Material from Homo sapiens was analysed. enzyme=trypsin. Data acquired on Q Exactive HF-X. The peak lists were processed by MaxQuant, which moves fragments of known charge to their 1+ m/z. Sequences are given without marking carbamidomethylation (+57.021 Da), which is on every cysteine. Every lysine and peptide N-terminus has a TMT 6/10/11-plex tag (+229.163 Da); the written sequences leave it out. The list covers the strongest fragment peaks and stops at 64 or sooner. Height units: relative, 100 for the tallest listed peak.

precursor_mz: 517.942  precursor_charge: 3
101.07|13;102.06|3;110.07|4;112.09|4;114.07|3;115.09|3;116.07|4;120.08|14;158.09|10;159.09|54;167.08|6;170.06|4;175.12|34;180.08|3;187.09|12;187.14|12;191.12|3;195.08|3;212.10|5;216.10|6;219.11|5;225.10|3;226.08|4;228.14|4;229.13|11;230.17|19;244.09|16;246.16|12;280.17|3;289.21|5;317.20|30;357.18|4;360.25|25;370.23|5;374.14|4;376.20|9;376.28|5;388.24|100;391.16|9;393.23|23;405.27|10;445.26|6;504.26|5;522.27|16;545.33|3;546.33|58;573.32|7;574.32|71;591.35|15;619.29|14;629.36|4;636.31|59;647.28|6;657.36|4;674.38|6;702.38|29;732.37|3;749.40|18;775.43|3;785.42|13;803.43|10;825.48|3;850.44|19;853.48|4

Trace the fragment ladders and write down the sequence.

Precursor m/z = 517.942, charge = 3+, neutral mass = 1550.804 Da.

y ladder (C-terminus first), start = water + proton (19.018):
y1 175.12: +156.10 = R
y2 246.16: +71.04 = A
y3 393.23: +147.07 = F
y4 522.27: +129.04 = E
y5 636.31: +114.04 = N
y6 749.40: +113.09 = L/I
y7 850.44: +101.04 = T
From the last y ion to the intact peptide (MH+): 701.37 = an unassigned stretch

We read the b series from the N-terminus, starting from a proton (1.007):
b1 317.20: +316.19 = S with the terminal +229.16
b2 388.24: +71.04 = A
b3 574.32: +186.08 = W
b4 702.38: +128.06 = Q
b5 803.43: +101.05 = T

Sequence matched: SAWQTLNEFAR (theoretical mass 1550.804 Da). The masses do not tell L from I, so that choice is not read from the ladders.

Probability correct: 99%
Marked peaks:
b2 388.24
b3 574.32
y5 636.31
a3 546.33
W immonium 159.09
y1 175.12
b1 317.20
b4 702.38
a2 360.25
y3 393.23
y7 850.44
intact tag 230.17
y6 749.40
int NE 244.09
y4 522.27
F immonium 120.08
y5-NH3 619.29
b5-H2O 785.42
Q immonium 101.07
y2 246.16
y2-NH3 229.13
y1-NH3 158.09
b5 803.43
y3-NH3 376.20
int NEF 391.16
a4 674.38
int NE-CO 216.10
y4-H2O 504.26
a1 289.21
int FA 219.11
b2-H2O 370.23
int NE-H2O 226.08
int LN 228.14
R-NH3 immonium 112.09
int LNE 357.18
int FA-CO 191.12
E immonium 102.06
a5 775.43
y6-NH3 732.37